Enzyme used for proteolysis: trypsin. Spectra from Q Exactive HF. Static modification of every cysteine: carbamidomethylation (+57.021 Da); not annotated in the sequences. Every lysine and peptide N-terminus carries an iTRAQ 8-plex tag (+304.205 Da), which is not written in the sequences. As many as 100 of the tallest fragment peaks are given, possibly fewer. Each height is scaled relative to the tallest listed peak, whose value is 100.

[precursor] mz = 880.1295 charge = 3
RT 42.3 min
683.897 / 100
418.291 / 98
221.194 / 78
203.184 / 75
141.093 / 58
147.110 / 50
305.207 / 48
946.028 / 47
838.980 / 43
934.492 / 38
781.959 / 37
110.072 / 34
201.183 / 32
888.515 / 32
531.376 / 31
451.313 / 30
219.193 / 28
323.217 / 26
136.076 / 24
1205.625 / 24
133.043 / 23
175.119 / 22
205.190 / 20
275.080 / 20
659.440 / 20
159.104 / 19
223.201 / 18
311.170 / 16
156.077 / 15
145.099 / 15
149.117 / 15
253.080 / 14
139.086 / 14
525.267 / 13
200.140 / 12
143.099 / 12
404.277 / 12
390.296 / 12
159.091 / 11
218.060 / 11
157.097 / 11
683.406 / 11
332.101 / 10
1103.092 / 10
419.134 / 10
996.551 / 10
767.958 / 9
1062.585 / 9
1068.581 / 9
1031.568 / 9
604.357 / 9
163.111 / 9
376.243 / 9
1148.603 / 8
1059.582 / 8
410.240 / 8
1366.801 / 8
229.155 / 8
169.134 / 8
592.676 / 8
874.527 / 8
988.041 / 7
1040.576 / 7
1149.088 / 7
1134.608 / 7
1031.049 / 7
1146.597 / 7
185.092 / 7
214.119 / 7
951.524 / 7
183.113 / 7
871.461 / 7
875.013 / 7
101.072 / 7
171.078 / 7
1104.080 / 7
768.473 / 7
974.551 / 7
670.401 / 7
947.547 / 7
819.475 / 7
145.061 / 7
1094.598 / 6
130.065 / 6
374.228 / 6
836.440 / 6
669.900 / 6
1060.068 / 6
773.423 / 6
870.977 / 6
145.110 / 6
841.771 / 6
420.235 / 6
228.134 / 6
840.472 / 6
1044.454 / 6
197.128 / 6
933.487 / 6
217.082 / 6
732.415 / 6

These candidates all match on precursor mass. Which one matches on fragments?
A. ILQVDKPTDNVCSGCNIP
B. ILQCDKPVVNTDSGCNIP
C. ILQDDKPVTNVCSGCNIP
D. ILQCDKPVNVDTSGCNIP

Result: D, ILQCDKPVNVDTSGCNIP.

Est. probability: 99%
Matched peaks:
- 683.897: b6++
- 418.291: b1+
- 946.028: b11++
- 838.980: b9++
- 934.492: b5+
- 781.959: b8++
- 888.515: b10++
- 531.376: b2+
- 1205.625: b16++
- 133.043: imm. C(cam)
- 659.440: b3+
- 311.170: internal PVN
- 525.267: internal PVNVD
- 390.296: a1+
- 332.101: internal GCN
- 419.134: internal SGCN
- 996.551: b12++
- 1068.581: b14++
- 1031.568: b13-NH3++
- 1148.603: b15++
- 1059.582: b14-H2O++
- 410.240: internal PVNV
- 1366.801: b6+
- 229.155: y2+
- 988.041: b12-NH3++
- 1031.049: b13-H2O++
- 101.072: imm. Q
- 819.475: b4+
- 1060.068: b14-NH3++
- 732.415: b7++